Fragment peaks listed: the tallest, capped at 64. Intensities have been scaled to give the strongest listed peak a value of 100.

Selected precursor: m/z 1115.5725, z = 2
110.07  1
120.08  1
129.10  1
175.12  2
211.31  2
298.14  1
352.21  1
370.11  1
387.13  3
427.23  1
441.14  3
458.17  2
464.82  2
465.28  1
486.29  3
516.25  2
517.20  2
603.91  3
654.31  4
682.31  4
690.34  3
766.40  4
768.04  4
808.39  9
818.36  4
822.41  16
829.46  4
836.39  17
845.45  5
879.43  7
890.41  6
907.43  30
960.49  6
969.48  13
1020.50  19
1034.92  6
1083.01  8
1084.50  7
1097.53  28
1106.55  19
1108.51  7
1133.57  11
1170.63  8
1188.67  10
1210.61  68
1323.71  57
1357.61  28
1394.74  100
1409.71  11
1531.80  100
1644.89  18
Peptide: GPSTNELHAILQFGAQEVYR
Conf.: good
Elemental formula: C99H152N28O31
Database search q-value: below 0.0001
From protein: Chromatin remodelling complex protein SNF2L,putative (BN1205_021220, B9Q487)
Residues the ladder does not order: G1-E6, G14-Y19
Annotated peaks: 1531.80 is y13, 1394.74 is y12, 1210.61 is y10, 1323.71 is y11, 907.43 is b9, 1097.53 is y9, 1106.55 is precursor-H2O^2, 1020.50 is b10, 1644.89 is y14, 836.39 is b8, 822.41 is y7, 969.48 is y8, 1133.57 is b11, 808.39 is a8, 879.43 is a9, 890.41 is b9-NH3, 818.36 is b8-H2O, 766.40 is y13^2, 682.31 is b7-NH3, 175.12 is y1, 120.08 is F immonium, 110.07 is H immonium

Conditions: Species in the dataset: Homo sapiens and Toxoplasma gondii RH. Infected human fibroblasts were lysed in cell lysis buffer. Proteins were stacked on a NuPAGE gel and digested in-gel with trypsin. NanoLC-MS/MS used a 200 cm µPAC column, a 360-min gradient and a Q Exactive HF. Sample details: strain: RH AP2XII-1 mAID / AP2XI-2 mAID; material: infected human foreskin fibroblast cells; genotype: AP2XII-1 and AP2XI-2 conditional double knockdown (auxin-inducible degron); treatment: indole-3-acetic acid (AP2 depletion); time: 48 h; medium: DMEM with 10% fetal bovine serum. The proteins had been digested by trypsin. The measurements were made on Q Exactive HF.